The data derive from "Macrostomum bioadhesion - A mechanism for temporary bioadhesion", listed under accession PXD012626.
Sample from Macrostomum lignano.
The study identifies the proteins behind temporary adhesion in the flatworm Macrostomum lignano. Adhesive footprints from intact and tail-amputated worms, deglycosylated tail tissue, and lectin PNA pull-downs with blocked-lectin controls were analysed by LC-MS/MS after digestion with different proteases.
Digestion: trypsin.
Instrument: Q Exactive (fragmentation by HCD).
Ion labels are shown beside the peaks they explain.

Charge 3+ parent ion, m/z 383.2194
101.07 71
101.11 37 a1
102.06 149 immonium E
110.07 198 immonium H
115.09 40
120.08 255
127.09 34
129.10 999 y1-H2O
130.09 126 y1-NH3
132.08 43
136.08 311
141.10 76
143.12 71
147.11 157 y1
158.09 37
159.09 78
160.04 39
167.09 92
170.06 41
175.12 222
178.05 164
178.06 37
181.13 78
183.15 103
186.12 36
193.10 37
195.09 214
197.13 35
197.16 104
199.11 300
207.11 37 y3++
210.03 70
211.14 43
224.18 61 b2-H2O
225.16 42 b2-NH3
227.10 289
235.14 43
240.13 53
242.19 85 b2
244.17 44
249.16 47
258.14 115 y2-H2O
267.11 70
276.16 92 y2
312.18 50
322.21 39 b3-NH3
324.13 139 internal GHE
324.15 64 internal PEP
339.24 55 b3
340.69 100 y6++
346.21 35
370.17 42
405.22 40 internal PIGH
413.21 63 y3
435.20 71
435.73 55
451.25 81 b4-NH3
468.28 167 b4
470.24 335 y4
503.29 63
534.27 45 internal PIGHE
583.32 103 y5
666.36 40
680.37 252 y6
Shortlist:
1. KLPEPIGHEK (prob. 0.99)
Mods: none
Chemical formula: C52H86N14O15
Calculated monoisotopic mass: 1146.6397 Da
Explained intensity: 50%
Bonds covered: 8 of 9
Measured neutral mass: 1146.636 Da